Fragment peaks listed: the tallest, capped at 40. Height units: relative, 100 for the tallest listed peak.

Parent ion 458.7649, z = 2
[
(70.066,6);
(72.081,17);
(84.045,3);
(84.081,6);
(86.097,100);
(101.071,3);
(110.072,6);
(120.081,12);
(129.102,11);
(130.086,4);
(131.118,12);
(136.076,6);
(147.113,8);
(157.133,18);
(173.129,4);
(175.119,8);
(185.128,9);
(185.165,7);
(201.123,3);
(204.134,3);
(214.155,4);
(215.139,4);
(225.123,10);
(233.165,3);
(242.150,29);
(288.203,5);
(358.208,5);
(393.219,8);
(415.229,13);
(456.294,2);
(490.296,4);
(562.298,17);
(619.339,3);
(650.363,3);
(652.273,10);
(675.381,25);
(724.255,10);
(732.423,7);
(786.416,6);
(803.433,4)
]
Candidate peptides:
  IQIFGPNK: 0.50
  LQIFGPNK: 0.50
Precursor neutral mass: 915.515 Da
Labelled peaks, taking the likeliest candidate: 147.113 -> y1, 358.208 -> y3, 415.229 -> y4, 562.298 -> y5, 675.381 -> y6, 803.433 -> y7, 242.150 -> b2, 129.102 -> y1-18, 130.086 -> y1-17, 786.416 -> y7-17, 225.123 -> b2-17, 214.155 -> a2, 70.066 -> imm P, 84.045 -> imm Q-17, 84.081 -> imm K-17, 86.097 -> imm L/I, 101.071 -> imm Q, 120.081 -> imm F

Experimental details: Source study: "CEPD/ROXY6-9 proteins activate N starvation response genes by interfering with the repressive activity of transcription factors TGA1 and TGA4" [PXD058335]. This sample is of Arabidopsis thaliana origin. Experimental condition: strain: Col-0; material: root; treatment: biotin 150 µM, 1 h; extract: streptavidin pull-down of biotinylated proteins. The peptides result from digestion with trypsin. For these measurements the instrument was Q Exactive HF. The peak lists were processed by MaxQuant, which moves fragments of known charge to their 1+ m/z.